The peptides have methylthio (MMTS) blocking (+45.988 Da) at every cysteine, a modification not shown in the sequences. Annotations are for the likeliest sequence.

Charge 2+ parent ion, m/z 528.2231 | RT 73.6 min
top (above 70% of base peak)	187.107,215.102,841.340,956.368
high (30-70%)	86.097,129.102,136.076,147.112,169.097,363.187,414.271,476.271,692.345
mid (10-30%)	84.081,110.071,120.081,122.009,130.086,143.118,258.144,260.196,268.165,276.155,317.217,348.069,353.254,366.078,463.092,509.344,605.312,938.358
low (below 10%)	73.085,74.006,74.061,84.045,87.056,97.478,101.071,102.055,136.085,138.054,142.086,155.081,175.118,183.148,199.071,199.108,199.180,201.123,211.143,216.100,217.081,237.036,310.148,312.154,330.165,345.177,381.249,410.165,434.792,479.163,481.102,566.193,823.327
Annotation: y1 +K (147.112) | y2 +E (276.155) | y3 +S (363.187) | y4 +L (476.271) | y5 +E (605.312) | y6 +S (692.345) | y7 +C (841.340) | y8 +D (956.368) | b2 +VD (215.102) | y1-H2O (129.102) | y1-NH3 (130.086) | y2-H2O (258.144) | y3-H2O (345.177) | y7-H2O (823.327) | y8-H2O (938.358) | a2 (187.107) | internal SE-H2O (199.071) | internal LS (201.123) | internal SE (217.081) | internal CS (237.036) | internal SEL-H2O (312.154) | internal SEL (330.165) | internal CSE-H2O (348.069) | internal CSE (366.078) | internal CSEL (479.163) | internal DCSE (481.102) | imm E-H2O (84.045) | imm K-NH3 (84.081) | imm L/I (86.097) | imm E (102.055)
Proposed peptide: VDCSELSEK
Assignment confidence: firm
PTMs: only the fixed ones | Formula: C41H70N10O18S2 | Monoisotopic mass: 1054.4311 Da | Mass error: +0.5 ppm | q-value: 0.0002 | Source protein: Heat shock protein 104 (HSP104, P31539) | Location: 641-649 | Taxon: Saccharomyces cerevisiae | Measured neutral mass: 1054.432 Da

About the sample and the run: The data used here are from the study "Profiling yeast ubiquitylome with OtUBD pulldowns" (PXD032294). Organism of origin: Saccharomyces cerevisiae. Experimental condition: material: whole cell lysate, affinity pulldown eluate; medium: YPD; time: mid-exponential phase. The peptides come from proteins digested with trypsin. Instrument = Q Exactive.